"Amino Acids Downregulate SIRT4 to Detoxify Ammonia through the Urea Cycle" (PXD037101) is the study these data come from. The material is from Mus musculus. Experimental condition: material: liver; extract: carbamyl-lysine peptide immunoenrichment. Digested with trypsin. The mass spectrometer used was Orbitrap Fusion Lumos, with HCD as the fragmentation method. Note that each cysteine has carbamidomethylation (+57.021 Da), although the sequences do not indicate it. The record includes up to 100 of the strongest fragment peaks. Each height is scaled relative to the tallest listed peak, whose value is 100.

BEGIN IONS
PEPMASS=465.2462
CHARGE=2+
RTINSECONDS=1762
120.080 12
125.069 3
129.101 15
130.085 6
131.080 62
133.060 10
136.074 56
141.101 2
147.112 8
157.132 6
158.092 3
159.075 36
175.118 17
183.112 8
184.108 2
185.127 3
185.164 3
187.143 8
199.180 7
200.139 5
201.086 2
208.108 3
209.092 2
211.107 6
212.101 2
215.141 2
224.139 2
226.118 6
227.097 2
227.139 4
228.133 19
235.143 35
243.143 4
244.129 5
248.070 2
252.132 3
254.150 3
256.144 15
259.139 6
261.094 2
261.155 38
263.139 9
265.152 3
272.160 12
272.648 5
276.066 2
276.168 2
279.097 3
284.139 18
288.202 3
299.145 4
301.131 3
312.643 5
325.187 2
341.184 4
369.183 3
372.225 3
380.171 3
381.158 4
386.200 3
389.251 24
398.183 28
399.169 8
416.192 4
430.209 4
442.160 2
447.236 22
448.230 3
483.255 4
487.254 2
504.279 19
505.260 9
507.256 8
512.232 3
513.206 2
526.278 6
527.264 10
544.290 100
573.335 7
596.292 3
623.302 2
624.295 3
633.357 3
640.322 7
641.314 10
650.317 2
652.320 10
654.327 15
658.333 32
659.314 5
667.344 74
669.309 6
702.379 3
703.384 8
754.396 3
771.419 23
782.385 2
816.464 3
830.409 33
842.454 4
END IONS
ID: SALNPWNK [0.99]
Mods: none
Molecular formula: C42H64N12O12
Calculated monoisotopic mass: 928.4767 Da
Precursor error: +1.3 ppm
Bond coverage: 7 of 7
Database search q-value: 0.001
Protein's organism: Mus musculus
Measured neutral mass: 928.478 Da
Assigned peaks:
147.112: y1
261.155: y2
447.236: y3
544.290: y4
272.648: y4^2
658.333: y5
771.419: y6
842.454: y7
159.075: b2
272.160: b3
386.200: b4
483.255: b5
129.101: y1-H2O
130.085: y1-NH3
243.143: y2-H2O
244.129: y2-NH3
430.209: y3-NH3
526.278: y4-H2O
527.264: y4-NH3
641.314: y5-NH3
754.396: y6-NH3
254.150: b3-H2O
369.183: b4-NH3
652.320: b6-NH3
131.080: a2
325.187: int. LNP
398.183: int. NPW